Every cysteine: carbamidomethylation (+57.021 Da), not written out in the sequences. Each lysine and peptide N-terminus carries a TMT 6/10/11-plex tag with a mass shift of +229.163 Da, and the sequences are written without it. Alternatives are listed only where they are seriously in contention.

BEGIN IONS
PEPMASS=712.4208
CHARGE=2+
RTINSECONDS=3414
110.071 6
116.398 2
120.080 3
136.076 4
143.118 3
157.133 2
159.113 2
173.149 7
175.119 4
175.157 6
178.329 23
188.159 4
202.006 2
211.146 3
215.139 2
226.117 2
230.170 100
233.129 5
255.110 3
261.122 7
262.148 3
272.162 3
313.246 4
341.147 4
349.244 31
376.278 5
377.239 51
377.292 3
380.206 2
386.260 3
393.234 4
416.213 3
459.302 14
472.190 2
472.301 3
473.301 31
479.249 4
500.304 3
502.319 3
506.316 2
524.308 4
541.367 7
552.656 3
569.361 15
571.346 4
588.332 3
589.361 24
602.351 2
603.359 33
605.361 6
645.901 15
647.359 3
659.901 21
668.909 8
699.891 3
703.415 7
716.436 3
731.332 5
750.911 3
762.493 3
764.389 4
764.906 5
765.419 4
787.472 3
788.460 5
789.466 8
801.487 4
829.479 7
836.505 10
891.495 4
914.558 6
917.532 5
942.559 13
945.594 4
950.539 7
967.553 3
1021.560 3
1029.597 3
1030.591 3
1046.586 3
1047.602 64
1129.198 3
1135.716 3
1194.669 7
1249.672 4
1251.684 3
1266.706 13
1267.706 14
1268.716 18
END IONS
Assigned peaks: 479.25 [y4], 836.51 [y5 +K], 950.54 [y6 +N], 1047.60 [y7 +P], 524.31 [y7(2+)], 377.24 [b1 +F], 588.33 [b3 +PN], 945.59 [b4 +K], 473.30 [b4(2+)], 603.36 [b6(2+) +PY], 659.90 [b7(2+) +L], 1029.60 [y7-18], 1030.59 [y7-17], 349.24 [a1], 703.42 [precursor-18(2+)], 569.36 [int PNK], 829.48 [int PNKPY], 942.56 [int PNKPYL], 120.08 [Imm-F], 136.08 [Imm-Y], 230.17 [intact tag]
Peptide candidates:
- FPNKPYLS: highly likely, 95%
Molecular formula: C63[13C]8H108N12[15N]2O16; Backbone bonds with an ion: 6 of 7; Source protein: Small ribosomal subunit protein mS37 (CHCHD1, Q96BP2); Taxon: Homo sapiens; Order taken from the database: P5-Y6

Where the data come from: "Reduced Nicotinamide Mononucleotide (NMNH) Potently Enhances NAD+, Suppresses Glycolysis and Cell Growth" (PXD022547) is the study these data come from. Material from Homo sapiens was analysed. Experimental condition: material: cultured cells. Proteolytic enzyme: trypsin. Fragment spectra were generated by HCD and measured on Orbitrap Fusion Lumos.